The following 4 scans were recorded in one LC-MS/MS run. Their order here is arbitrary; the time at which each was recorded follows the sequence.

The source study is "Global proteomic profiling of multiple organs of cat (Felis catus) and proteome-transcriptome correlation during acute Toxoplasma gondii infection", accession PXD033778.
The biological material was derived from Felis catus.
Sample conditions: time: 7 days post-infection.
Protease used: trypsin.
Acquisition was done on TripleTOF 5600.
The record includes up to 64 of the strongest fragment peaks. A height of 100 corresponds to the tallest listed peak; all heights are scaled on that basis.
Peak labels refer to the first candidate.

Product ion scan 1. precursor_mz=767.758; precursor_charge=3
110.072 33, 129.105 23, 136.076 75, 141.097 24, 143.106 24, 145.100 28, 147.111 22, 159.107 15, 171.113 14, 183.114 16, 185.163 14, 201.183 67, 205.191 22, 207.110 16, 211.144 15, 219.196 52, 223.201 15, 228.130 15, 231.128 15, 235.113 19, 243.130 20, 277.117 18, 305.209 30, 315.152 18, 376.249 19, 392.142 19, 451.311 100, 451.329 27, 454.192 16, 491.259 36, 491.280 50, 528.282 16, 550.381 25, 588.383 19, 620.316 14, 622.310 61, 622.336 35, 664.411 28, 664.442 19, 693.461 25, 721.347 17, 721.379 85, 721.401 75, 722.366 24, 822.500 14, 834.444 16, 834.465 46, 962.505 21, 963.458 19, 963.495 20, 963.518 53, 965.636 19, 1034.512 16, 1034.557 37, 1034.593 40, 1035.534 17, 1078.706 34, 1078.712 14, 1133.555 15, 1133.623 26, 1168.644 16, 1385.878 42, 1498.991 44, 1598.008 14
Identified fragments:
- 451.311: y1
- 550.381: y2
- 664.442: y3
- 1168.644: y7
- 376.249: b1
- 491.280: b2
- 622.310: b3
- 721.379: b4
- 834.465: b5
- 963.518: b6
- 1034.557: b7
- 1133.623: b8
- 392.142: int(FED)
- 305.209: cleaved tag
Peptide matches:
1) [iTRAQ8plex]-ADMVIEAVFEDLNVK[iTRAQ8plex] (very high)
Elution time: 47.5 minutes

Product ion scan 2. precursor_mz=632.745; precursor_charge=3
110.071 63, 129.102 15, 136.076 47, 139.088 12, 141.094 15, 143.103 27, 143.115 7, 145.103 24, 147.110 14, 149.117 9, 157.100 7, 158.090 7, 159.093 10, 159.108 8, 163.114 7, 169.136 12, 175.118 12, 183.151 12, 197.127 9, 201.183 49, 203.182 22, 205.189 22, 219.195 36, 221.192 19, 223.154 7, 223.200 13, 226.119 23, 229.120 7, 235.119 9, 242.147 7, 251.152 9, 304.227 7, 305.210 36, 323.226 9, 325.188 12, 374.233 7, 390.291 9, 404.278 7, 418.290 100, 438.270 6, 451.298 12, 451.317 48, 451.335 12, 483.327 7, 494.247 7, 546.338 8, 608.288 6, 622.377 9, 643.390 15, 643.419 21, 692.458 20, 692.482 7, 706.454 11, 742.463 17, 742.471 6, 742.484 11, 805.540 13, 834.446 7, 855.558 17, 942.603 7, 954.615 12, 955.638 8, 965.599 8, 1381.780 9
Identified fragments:
- 451.317: y1
- 692.458: y4
- 805.540: y5
- 942.603: y6
- 418.290: b1
- 643.419: b3
- 742.471: b4
- 855.558: b5
- 954.615: b6
- 546.338: b7++
- 242.147: int(LGA)
- 325.188: int(PQV)
- 438.270: int(PQVL)
- 110.071: immonium H
- 305.210: cleaved tag
Peptide matches:
1) [iTRAQ8plex]-LPQVLVHLGALK[iTRAQ8plex] (very high)
Elution time: 37.4 minutes

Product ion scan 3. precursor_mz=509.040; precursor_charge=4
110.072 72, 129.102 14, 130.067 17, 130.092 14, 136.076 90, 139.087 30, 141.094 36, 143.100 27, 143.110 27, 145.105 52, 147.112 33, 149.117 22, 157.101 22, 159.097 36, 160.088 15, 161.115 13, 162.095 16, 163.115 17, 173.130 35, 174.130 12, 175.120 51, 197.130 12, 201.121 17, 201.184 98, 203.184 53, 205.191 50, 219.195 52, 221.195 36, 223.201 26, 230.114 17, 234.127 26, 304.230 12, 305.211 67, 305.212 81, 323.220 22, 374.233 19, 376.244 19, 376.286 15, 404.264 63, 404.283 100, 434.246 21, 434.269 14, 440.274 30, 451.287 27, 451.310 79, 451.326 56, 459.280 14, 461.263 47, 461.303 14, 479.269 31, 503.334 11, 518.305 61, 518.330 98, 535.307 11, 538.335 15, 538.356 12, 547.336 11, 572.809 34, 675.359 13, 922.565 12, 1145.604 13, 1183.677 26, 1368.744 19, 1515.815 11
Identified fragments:
- 175.120: y1
- 404.264: y4++
- 922.565: y5
- 1183.677: y7
- 1368.744: y9
- 1515.815: y10
- 404.283: b1
- 518.330: b2
- 376.286: a1
- 305.212: cleaved tag
Peptide matches:
1) [iTRAQ8plex]-VNFGQNFDSLK[iTRAQ8plex]R (very high)
Elution time: 27.1 minutes

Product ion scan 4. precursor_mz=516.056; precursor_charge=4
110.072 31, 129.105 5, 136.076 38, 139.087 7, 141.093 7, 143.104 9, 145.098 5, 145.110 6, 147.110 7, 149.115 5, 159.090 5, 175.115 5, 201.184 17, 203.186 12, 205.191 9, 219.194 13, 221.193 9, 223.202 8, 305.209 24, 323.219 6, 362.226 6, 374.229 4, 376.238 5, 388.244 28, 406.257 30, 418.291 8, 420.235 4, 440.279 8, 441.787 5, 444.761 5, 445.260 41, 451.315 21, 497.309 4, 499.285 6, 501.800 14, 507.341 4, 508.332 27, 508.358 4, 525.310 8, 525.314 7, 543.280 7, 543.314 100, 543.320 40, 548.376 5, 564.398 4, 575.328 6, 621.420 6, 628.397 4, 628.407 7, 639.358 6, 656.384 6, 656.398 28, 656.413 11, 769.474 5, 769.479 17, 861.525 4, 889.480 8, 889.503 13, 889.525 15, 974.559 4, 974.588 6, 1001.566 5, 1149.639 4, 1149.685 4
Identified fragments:
- 451.315: y1
- 508.332: y2
- 621.420: y3
- 388.244: b4++
- 889.525: b5
- 445.260: b5++
- 501.800: b6++
- 1149.685: b7
- 575.328: b7++
- 639.358: b8++
- 136.076: immonium Y
- 305.209: cleaved tag
Peptide matches:
1) [iTRAQ8plex]-RSNLNIFQYIGK[iTRAQ8plex] (very high)
Elution time: 33.2 minutes